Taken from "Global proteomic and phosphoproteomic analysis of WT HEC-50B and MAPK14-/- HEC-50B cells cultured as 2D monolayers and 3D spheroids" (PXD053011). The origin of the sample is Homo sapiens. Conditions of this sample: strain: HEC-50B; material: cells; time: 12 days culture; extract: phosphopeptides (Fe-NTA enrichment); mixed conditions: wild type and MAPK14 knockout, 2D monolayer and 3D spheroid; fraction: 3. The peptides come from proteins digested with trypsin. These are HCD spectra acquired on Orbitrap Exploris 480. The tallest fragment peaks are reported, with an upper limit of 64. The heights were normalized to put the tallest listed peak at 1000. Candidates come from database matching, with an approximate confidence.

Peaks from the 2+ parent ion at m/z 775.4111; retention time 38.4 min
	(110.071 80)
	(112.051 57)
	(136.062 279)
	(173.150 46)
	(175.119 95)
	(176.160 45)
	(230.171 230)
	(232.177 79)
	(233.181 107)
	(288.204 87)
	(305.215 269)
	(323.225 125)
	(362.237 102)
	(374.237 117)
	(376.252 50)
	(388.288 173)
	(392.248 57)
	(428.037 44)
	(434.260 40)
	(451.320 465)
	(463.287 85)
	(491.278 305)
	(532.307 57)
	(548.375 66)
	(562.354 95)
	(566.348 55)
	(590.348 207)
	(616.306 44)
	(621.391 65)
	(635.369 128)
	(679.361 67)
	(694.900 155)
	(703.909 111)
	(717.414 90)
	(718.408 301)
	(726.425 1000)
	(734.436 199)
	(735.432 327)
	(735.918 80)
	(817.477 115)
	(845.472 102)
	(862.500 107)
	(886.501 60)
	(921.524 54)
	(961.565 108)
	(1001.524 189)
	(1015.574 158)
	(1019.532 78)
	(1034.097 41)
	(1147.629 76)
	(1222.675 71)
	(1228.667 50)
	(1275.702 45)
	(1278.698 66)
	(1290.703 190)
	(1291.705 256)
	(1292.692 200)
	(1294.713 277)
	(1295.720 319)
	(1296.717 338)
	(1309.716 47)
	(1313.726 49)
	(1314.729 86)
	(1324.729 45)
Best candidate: [TMTpro]-GEVQVS[Phospho]DK[TMTpro] - very strong, 99%
Modifications: a TMTpro tag on the N-terminus, phosphorylation on S6 and a TMTpro tag on K8
Chemical formula: C51[13C]14H111N12[15N]4O24P
Precursor mass error: +2.0 ppm
Share of listed intensity explained: 42%
Bonds covered: 7 of 7
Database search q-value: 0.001
Protein match: Ribosome maturation protein SBDS (SBDS, Q9Y3A5)
Position in protein: 91-98
Organism: Homo sapiens
Observed mass: 1548.808 Da
Order not fixed by the main ion series: none
Ions assigned:
ion	m/z
whole tag	305.215
b1	362.237
y1	451.320
a2	463.287
b2	491.278
a3	562.354
y2	566.348
b3	590.348
y3-H3PO4	635.369
b4	718.408
precursor-H3PO4^2	726.425
y4-H3PO4	734.436
b5	817.477
y5-H3PO4	862.500
b6-H3PO4	886.501
y6-H3PO4	961.565
b7-H3PO4	1001.524